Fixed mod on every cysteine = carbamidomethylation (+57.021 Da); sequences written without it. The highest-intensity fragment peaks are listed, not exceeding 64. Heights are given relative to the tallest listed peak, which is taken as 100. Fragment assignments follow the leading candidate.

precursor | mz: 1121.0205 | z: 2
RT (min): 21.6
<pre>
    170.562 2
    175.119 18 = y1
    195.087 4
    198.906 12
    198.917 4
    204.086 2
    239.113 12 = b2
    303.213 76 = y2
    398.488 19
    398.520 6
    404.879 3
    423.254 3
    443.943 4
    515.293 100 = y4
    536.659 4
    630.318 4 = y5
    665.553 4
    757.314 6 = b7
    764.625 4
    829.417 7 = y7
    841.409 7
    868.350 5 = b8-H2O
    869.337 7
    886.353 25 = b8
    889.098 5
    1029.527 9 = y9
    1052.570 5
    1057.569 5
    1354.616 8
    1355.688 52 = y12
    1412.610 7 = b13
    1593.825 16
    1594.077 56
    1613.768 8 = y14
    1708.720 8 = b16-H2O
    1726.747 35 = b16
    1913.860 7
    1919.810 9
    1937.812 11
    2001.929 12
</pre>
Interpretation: HTSTNSEEPTQTVQADPDKR
Confidence: very strong
Other possibilities: n/a
Modifications: none | Error: -1.8 ppm | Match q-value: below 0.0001 | Protein's organism: Schistosoma mansoni | Neutral mass: 2240.026 Da | Order not fixed by the main ion series: H1-T2, S3-S6, P9-Q11, T12-V13, Q14-A15, P17-D18

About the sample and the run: The sample comes from Schistosoma mansoni. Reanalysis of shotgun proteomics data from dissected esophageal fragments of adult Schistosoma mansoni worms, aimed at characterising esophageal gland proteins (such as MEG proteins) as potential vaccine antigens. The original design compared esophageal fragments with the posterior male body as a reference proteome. The sample: material: esophageal fragment of adult worm; time: adult, 45 days after mouse infection. The protease here was trypsin. Mass spectrometer: Q Exactive HF.